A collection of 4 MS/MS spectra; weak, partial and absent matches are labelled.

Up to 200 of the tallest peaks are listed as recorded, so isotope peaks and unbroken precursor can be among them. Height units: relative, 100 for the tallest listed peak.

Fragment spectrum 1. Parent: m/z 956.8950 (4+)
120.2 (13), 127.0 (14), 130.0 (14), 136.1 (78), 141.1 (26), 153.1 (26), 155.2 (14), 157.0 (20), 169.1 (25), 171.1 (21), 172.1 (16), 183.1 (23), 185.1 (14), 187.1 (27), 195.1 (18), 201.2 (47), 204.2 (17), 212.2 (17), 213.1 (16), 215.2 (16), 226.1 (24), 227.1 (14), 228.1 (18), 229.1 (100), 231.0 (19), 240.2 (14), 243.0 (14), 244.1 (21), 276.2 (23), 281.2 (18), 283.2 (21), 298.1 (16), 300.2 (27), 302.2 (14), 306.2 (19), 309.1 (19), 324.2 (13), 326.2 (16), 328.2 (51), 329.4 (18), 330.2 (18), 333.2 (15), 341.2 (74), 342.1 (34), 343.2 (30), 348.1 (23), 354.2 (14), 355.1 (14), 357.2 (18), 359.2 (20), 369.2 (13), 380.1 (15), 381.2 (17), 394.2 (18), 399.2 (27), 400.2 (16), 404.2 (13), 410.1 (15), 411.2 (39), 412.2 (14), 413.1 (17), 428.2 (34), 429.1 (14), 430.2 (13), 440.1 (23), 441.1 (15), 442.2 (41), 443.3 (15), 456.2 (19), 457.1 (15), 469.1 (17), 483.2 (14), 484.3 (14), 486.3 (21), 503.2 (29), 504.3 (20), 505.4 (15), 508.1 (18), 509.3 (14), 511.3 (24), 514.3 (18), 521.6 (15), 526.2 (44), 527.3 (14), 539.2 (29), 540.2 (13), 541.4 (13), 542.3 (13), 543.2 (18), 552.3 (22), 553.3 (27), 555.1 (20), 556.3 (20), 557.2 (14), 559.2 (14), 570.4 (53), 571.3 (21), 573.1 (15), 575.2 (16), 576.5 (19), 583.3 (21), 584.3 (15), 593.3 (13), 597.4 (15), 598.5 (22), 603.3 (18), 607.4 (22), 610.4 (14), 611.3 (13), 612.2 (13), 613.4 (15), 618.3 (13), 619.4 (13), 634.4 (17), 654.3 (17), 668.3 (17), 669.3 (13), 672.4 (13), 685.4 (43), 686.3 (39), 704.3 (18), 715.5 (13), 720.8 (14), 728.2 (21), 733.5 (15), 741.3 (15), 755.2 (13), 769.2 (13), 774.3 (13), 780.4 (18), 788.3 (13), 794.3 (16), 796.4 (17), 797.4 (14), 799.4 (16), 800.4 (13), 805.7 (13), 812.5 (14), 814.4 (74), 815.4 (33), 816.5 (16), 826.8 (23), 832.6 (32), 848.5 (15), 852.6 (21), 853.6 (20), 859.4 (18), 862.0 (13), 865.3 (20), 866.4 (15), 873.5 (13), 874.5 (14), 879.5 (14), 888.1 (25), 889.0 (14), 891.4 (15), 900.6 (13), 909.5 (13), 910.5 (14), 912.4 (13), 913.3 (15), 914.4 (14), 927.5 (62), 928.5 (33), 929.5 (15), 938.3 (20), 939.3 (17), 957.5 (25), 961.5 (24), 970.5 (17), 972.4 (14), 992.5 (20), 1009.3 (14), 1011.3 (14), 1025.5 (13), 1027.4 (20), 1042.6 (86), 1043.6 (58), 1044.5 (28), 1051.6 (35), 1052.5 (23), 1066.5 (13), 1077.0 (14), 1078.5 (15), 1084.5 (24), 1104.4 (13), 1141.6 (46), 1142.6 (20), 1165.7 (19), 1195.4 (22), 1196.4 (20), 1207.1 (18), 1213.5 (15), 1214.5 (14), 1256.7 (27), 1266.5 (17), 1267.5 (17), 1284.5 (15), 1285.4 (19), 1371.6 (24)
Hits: {"GPQQDSDS(ph)DDGEALGGNPMVAGFQDDVDIEDQTHGK": "fairly confident", "GPQQDS(ph)DSDDGEALGGNPMVAGFQDDVDIEDQTHGK": "doubtful"}
Peak labels (top candidate):
  204.2 y2 +GK
  341.2 y3 +H
  442.2 y4 +T
  570.4 y5 +Q
  685.4 y6 +D
  814.4 y7 +E
  927.5 y8 +I
  1042.6 y9 +D
  1141.6 y10 +V
  1256.7 y11 +D
  1371.6 y12 +D
  1051.6 y19++
  1165.7 y22++ +GGN
  155.2 b2 +GP
  283.2 b3 +Q
  411.2 b4 +Q
  526.2 b5 +D
  728.2 b7 +SD
  394.2 b4-NH3
  1027.4 b10-H3PO4
  1213.5 b12-H3PO4
  412.2 b4 iso1
  443.3 y4 iso1
  527.3 b5 iso1
  571.3 y5 iso1
  815.4 y7 iso1
  928.5 y8 iso1
  1043.6 y9 iso1
  1142.6 y10 iso1
  1214.5 b12-H3PO4 iso1

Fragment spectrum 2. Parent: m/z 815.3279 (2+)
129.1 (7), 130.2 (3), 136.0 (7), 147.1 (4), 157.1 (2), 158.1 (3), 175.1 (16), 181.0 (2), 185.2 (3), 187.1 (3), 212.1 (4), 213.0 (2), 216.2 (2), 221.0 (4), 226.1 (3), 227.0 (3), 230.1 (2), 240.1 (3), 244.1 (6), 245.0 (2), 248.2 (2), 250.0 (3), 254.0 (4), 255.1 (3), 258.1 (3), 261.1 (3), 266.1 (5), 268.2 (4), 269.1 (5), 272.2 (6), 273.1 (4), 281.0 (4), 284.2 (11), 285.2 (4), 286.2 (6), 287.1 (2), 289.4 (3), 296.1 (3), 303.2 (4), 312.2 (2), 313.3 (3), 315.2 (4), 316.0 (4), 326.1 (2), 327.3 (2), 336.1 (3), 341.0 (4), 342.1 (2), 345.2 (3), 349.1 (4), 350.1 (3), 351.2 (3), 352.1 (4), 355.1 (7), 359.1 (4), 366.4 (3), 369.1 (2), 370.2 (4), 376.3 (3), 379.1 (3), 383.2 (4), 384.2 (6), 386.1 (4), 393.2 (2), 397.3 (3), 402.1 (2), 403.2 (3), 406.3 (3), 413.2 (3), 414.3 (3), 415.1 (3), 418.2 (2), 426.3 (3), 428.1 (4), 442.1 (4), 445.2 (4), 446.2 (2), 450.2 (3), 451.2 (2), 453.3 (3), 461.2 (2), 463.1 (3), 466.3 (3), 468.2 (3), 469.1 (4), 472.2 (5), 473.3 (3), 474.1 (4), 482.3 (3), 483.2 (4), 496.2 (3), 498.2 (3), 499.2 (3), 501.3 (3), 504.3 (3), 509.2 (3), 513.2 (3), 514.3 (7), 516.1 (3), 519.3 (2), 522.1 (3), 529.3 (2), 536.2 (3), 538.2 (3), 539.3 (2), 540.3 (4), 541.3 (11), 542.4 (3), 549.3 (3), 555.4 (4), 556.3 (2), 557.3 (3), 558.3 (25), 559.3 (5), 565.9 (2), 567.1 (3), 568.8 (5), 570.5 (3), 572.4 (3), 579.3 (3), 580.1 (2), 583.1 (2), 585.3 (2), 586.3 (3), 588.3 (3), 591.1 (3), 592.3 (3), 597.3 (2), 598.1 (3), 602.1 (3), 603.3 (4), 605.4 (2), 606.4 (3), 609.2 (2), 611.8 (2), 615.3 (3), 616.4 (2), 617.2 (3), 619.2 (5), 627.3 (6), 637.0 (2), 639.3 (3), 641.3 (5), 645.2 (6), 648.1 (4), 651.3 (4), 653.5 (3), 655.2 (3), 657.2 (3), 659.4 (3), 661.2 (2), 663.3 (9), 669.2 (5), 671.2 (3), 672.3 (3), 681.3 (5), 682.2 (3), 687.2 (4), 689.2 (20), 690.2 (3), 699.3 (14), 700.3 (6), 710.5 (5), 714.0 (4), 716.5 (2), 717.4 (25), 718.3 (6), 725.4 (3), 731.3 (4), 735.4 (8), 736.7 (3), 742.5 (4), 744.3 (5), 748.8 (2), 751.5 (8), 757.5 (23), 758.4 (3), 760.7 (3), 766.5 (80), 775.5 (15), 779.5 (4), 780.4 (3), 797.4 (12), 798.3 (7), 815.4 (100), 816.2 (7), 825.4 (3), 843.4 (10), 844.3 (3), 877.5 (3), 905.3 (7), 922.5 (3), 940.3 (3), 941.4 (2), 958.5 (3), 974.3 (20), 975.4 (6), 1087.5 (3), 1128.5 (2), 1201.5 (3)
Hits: {"SSGGREDSES(ph)PGTQR": "fairly confident"}
Peak labels:
  303.2 y2 +QR
  461.2 y4 +GT
  558.3 y5 +P
  445.2 b5
  689.2 b7 +ED
  905.3 b9 +SE
  541.3 y5-NH3
  627.3 y6-H3PO4
  843.4 y8-H3PO4
  958.5 y9-H3PO4
  1087.5 y10-H3PO4
  974.3 b10-H3PO4
  1128.5 b12-H3PO4
  147.1 a2
  261.1 a4
  175.1 y1 or b2
  766.5 parent-H3PO4++
  542.4 y5-NH3 iso1
  559.3 y5 iso1
  690.2 b7 iso1
  844.3 y8-H3PO4 iso1
  975.4 b10-H3PO4 iso1

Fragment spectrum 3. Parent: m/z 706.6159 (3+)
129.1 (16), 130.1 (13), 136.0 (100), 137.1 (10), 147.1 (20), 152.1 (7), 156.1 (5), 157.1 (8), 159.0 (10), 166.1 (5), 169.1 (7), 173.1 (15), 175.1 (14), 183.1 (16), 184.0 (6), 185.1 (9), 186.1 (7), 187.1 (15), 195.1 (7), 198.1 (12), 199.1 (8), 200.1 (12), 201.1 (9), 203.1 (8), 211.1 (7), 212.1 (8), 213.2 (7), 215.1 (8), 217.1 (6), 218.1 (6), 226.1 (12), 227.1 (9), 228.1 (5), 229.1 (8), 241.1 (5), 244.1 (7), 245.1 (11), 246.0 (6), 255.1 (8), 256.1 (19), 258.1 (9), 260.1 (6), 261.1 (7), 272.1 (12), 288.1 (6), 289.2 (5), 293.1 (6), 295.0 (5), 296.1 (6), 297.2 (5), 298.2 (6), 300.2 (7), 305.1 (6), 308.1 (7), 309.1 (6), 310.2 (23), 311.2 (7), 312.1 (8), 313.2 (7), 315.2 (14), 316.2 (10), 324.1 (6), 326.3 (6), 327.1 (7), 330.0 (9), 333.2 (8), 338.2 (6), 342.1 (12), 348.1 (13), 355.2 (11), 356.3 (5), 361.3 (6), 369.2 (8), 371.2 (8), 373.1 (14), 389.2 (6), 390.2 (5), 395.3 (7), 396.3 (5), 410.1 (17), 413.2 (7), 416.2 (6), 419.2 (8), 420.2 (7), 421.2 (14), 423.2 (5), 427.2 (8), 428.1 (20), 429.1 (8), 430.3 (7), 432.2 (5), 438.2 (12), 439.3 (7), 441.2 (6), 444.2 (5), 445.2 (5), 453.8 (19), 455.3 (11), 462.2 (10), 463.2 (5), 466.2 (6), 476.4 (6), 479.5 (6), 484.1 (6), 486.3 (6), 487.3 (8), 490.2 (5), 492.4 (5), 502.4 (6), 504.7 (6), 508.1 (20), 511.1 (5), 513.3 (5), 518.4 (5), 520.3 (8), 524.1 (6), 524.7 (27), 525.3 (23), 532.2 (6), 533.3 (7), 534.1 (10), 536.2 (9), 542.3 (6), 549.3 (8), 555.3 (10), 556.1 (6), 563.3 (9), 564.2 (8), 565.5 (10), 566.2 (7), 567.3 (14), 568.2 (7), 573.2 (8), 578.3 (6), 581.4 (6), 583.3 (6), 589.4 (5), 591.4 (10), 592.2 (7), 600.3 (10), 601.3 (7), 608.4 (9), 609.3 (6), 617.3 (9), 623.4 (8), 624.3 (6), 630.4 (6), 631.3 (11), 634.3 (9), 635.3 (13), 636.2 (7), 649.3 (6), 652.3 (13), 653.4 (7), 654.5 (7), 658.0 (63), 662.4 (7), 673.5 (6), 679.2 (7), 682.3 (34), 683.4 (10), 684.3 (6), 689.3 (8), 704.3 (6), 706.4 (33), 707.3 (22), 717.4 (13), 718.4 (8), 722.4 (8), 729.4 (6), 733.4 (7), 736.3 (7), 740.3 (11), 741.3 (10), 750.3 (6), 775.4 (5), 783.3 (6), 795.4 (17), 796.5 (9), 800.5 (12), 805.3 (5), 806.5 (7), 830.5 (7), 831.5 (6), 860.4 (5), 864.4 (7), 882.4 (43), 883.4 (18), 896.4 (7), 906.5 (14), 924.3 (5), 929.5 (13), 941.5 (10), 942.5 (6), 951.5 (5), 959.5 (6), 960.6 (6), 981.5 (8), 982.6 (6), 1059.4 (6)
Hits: {"TGSNISGAS(ph)S(ph)DVSLDEQYK": "doubtful", "TGS(ph)NIS(ph)GASSDVSLDEQYK": "doubtful", "TGS(ph)NISGAS(ph)SDVSLDEQYK": "doubtful", "TGSNIS(ph)GAS(ph)SDVSLDEQYK": "doubtful"}
Peak labels (top candidate):
  147.1 y1 +K
  310.2 y2 +Y
  438.2 y3 +Q
  567.3 y4 +E
  682.3 y5 +D
  795.4 y6 +L
  882.4 y7 +S
  981.5 y8 +V
  159.0 b2 +TG
  617.3 b7
  129.1 y1-H2O
  421.2 y3-NH3
  455.3 b5-H2O
  600.3 b7-NH3
  924.3 b10-H3PO4
  136.0 imm. Y
  568.2 y4 iso1
  683.4 y5 iso1
  796.5 y6 iso1
  883.4 y7 iso1
  982.6 y8 iso1

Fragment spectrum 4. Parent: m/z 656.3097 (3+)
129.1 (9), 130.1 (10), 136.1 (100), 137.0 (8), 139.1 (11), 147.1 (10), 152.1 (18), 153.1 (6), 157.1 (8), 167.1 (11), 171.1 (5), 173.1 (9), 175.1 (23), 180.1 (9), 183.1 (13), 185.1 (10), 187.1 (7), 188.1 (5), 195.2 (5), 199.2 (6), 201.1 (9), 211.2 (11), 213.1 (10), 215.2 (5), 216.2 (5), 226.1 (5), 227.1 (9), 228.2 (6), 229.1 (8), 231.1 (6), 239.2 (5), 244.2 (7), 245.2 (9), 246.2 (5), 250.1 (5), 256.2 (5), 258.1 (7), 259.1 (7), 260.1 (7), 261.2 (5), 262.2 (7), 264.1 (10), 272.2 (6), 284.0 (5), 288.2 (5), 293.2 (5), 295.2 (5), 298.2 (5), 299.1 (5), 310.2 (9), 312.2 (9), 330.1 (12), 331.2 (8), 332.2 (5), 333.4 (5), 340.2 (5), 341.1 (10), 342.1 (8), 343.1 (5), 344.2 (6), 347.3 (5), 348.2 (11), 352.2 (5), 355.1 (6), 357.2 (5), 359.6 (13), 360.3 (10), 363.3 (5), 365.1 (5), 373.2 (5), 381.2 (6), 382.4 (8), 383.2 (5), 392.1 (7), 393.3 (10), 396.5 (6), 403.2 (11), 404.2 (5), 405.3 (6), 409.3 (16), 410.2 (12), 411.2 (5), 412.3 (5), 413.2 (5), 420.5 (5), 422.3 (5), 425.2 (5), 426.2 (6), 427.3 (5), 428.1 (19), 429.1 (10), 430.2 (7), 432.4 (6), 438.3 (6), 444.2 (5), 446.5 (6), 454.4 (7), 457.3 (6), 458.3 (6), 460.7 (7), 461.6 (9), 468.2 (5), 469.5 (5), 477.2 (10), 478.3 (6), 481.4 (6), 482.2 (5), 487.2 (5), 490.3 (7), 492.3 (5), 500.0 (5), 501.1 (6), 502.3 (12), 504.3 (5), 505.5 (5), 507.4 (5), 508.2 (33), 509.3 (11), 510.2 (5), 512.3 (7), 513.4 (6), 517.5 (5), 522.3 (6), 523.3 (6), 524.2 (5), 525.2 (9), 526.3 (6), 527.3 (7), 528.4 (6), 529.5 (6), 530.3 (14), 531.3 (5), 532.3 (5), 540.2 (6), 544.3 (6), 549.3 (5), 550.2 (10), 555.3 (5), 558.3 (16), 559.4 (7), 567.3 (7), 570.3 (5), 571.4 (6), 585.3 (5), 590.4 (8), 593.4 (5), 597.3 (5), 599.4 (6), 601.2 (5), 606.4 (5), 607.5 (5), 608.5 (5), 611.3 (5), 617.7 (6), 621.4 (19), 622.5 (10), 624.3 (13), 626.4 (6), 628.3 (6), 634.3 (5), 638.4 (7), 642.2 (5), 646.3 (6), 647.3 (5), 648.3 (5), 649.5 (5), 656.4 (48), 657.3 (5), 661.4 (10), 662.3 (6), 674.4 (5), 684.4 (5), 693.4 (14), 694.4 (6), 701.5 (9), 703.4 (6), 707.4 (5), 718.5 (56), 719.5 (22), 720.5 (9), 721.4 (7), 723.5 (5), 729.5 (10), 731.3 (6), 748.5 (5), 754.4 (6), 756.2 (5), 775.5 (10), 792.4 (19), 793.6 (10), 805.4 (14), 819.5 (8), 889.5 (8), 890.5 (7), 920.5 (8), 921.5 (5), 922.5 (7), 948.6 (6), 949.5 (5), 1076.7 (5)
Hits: none found

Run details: Biological source: Mus musculus. Data were collected on Orbitrap Fusion Lumos. Fragment m/z values are accurate only to about 0.5.